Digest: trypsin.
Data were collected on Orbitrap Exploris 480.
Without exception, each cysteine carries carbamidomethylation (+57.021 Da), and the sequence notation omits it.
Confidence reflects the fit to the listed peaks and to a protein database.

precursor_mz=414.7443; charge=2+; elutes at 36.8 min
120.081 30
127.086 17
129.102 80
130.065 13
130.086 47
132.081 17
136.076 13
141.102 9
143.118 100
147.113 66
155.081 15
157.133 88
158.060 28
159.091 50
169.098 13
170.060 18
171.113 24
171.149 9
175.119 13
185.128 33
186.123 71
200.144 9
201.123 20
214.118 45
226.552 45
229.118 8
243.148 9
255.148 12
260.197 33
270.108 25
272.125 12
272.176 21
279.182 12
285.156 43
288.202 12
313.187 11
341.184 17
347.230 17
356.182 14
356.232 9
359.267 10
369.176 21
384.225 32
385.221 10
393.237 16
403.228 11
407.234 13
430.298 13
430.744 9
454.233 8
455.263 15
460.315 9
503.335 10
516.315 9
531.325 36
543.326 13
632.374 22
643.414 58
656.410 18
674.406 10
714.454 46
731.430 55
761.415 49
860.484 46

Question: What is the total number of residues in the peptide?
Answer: It has 8 residues.

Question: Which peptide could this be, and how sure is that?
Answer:
1) PGDVISIK, almost certain, 99%

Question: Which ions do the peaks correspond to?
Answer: [(127.086, "a2"), (129.102, "y1-18"), (130.086, "y1-17"), (147.113, "y1"), (155.081, "b2"), (260.197, "y2"), (270.108, "b3"), (272.125, "internal GDV"), (341.184, "a4"), (347.230, "y3"), (369.176, "b4"), (460.315, "y4"), (674.406, "y6"), (731.430, "y7")]